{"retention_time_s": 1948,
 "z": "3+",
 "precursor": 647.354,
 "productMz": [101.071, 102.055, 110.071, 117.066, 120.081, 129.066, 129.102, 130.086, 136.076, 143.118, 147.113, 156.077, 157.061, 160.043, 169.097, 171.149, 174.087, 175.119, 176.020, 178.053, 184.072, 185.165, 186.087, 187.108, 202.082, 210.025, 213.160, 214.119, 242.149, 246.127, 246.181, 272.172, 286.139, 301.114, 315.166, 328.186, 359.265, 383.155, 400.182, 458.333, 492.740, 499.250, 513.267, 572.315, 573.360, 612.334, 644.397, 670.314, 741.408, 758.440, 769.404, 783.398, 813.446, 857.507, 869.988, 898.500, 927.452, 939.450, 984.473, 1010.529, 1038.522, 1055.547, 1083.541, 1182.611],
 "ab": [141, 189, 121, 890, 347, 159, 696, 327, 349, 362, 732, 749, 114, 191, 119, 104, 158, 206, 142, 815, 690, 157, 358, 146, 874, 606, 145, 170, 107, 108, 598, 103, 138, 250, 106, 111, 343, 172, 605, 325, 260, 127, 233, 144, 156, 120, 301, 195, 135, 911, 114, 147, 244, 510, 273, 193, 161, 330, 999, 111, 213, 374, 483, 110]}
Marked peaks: 984.473 is b9, 758.440 is y7, 117.066 is a1, 202.082 is b2, 147.113 is y1, 129.102 is y1-H2O, 184.072 is b2-H2O, 400.182 is internal VNAD, 246.181 is y2, 857.507 is y8, 1083.541 is b10, 1055.547 is a10, 186.087 is internal NA, 359.265 is y3, 130.086 is y1-NH3, 458.333 is y4, 644.397 is y6, 869.988 is y16++, 492.740 is b9++, 301.114 is internal NAD, 813.446 is y15++, 898.500 is y17++, 102.055 is E immonium, 214.119 is internal VN, 927.452 is b8, 174.087 is a2, 185.165 is internal VI-CO, 573.360 is y5, 213.160 is internal VI, 572.315 is b5, 286.139 is internal EGV, 741.408 is y7-NH3, 328.186 is internal DVI, 1182.611 is b11, 315.166 is b3
Candidates:
- (+57.02)-SGLTRPEEGVVNADVIVK | 90%
Matched intensity: 66%
Cleavages seen: 14 of 17
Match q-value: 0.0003
Order taken from the database: T4-R5, P6-E8

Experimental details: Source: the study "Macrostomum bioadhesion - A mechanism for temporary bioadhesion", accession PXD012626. The sample was sourced from Macrostomum lignano. Experimental condition: strain: DV1; material: adhesive footprints. The peptides result from digestion with trypsin. How were the spectra acquired? On Q Exactive, using HCD.